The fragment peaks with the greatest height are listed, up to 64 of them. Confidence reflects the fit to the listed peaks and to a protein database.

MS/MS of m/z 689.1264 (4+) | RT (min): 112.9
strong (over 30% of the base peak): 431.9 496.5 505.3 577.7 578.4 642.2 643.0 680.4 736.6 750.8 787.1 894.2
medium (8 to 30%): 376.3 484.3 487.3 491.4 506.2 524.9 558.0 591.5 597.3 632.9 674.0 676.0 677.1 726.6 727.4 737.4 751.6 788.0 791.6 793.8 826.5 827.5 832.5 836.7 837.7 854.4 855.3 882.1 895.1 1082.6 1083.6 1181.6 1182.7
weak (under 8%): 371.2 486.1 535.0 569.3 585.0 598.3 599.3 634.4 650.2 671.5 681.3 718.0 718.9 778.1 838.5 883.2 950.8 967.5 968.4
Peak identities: y1+ +K[+229.1629] (376.3), y2+ +E (505.3), y3++ +K[+229.1629] (431.9), y4++ +E (496.5), y5++ +Y (577.7), y9++ (787.1), y10++ +V (836.7), y10+++ (558.0), y11++ +D (894.2), y12++ +L (950.8), b3+ +IQE (371.2), b4+ +I (484.3), b5+ +I (597.3), b7+ +EQ (854.4), b8+ +L (967.5), b9+ +D (1082.6), b10+ +V (1181.6), b10++ (591.5), b15++ (882.1), y2-H2O+ (487.3), y9-H2O++ (778.1), b11-H2O++ (632.9), b14-H2O++ (791.6), b11++ or y6++ (642.2), y2+ 13C (506.2), b5+ 13C (598.3), b8+ 13C (968.4), b9+ 13C (1083.6), b10+ 13C (1182.7)
Putative peptide: IQEIIEQLDVTTSEYEK[+229.1629]EK[+229.1629]
Chance of being right: 99%
Mods: a TMT 6/10/11-plex tag on K17 and a TMT 6/10/11-plex tag on K19
Molecular formula: C116[13C]8H203N25[15N]2O42
Monoisotopic mass: 2752.4788 Da
Explained intensity: 51%
Bond coverage: 12 of 18
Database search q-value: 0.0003
Protein: 60 kDa heat shock protein, mitochondrial (HSPD1, P10809)

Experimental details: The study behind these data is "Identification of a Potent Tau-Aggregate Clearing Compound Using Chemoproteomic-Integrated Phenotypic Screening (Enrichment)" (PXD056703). Sample from Homo sapiens. Conditions of this sample: strain: SH-SY5Y; material: cell lysate; extract: streptavidin enrichment of probe-labelled proteins. Digestion enzyme: trypsin. Mass spectrometer: Orbitrap Fusion Lumos. Fragmentation method: CID. Low-resolution MS/MS; allow 0.5 m/z on fragment masses.